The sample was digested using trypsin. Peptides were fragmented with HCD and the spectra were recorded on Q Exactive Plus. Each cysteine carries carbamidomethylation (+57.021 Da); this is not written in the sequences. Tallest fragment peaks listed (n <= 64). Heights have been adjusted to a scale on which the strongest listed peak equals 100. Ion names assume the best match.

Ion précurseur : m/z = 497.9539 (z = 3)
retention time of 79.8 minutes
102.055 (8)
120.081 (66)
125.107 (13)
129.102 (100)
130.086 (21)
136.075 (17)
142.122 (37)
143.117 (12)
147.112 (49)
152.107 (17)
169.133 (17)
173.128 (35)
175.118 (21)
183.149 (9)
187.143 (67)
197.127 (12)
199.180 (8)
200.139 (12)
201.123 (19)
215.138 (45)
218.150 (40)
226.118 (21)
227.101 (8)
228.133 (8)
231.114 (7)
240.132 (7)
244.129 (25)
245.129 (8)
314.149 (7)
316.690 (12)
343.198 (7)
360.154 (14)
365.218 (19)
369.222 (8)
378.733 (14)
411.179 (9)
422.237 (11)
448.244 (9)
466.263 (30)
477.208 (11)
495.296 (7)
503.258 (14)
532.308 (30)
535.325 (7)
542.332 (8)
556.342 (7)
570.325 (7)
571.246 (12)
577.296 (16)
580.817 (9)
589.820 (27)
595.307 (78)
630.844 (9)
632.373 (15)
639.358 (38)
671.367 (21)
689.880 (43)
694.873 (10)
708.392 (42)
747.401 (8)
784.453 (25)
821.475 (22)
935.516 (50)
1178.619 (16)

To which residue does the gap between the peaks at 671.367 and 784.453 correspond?
Taking the difference yields 113.086, in agreement with leucine or isoleucine (L/I), residue mass 113.084.

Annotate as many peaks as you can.
102.055 imm. E; 120.081 imm. F; 129.102 y1-H2O; 130.086 y1-NH3; 147.112 y1; 187.143 a2; 197.127 b2-H2O; 200.139 y2-H2O; 201.123 y2-NH3; 215.138 b2; 218.150 y2; 228.133 internal-NL; 244.129 internal-DK; 343.198 internal-VDK; 365.218 y3; 466.263 y4; 532.308 y9++; 577.296 y5-H2O; 580.817 y10-H2O++; 589.820 y10++; 595.307 y5; 630.844 y11-NH3++; 639.358 y11++; 671.367 b6; 689.880 y12++; 708.392 y6; 784.453 b7; 821.475 y7; 935.516 y8

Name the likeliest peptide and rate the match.
LTVDKNLIETFAK (99%)
Probable second peptide in the scan: KYPGGPFDPLGFAK [z=3] - 422.237 y4; 503.258 b5; 535.325 y5; 632.373 y6; 747.401 y7